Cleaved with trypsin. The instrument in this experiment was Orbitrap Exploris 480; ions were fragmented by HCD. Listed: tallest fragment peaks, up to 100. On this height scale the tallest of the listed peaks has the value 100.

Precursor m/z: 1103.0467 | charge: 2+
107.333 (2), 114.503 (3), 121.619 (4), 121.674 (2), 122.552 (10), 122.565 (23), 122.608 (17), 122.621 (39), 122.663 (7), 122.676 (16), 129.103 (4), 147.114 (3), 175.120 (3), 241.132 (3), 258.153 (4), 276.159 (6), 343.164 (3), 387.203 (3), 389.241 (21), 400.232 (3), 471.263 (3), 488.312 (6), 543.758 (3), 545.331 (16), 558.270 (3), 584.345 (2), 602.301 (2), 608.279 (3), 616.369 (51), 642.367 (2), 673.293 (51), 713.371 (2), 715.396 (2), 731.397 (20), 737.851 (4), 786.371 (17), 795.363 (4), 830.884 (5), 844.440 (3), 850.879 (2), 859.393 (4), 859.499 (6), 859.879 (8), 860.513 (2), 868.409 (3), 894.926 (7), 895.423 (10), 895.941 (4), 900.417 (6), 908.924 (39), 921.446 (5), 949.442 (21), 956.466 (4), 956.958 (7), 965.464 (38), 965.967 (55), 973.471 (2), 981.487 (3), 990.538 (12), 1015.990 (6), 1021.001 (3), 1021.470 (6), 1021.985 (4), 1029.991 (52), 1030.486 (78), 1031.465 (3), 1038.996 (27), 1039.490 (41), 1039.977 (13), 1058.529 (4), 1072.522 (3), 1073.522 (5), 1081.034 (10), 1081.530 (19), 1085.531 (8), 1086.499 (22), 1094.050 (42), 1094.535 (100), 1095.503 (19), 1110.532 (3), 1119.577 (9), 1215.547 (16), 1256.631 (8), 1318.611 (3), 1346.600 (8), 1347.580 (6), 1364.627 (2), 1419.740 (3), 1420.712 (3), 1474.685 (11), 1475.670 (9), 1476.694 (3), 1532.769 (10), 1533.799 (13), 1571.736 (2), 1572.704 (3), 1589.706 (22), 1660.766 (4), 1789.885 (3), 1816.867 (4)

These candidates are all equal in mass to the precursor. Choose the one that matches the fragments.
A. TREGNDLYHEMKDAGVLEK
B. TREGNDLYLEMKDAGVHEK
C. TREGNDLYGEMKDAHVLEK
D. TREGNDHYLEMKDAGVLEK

A, namely TREGNDLYHEMKDAGVLEK.

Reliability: high, 99%
Peak identities: 129.103 = y(1)-18, 147.114 = y(1), 241.132 = b(2)-17, 258.153 = b(2), 276.159 = y(2), 343.164 = int NDL, 387.203 = b(3), 389.241 = y(3), 488.312 = y(4), 543.758 = b(9)^2, 545.331 = y(5), 558.270 = b(5), 608.279 = b(10)^2, 616.369 = y(6), 673.293 = b(6), 713.371 = y(7)-18, 731.397 = y(7), 737.851 = b(12)^2, 786.371 = b(7), 795.363 = b(13)^2, 830.884 = b(14)^2, 850.879 = b(15)-17^2, 859.393 = b(15)^2, 859.499 = y(8), 900.417 = b(16)-17^2, 908.924 = b(16)^2, 921.446 = a(8), 949.442 = b(8), 956.466 = b(17)-18^2, 956.958 = b(17)-17^2, 965.464 = b(17)^2, 965.967 = y(17)-17^2, 990.538 = y(9), 1021.001 = b(18)-18^2, 1021.470 = b(18)-17^2, 1029.991 = b(18)^2, 1030.486 = b(18)^2 13C, 1086.499 = b(9), 1094.050 = prec-18^2, 1094.535 = prec-17^2, 1119.577 = y(10), 1215.547 = b(10), 1256.631 = y(11), 1346.600 = b(11), 1474.685 = b(12), 1532.769 = y(13), 1572.704 = b(13)-17, 1589.706 = b(13), 1660.766 = b(14), 1816.867 = b(16)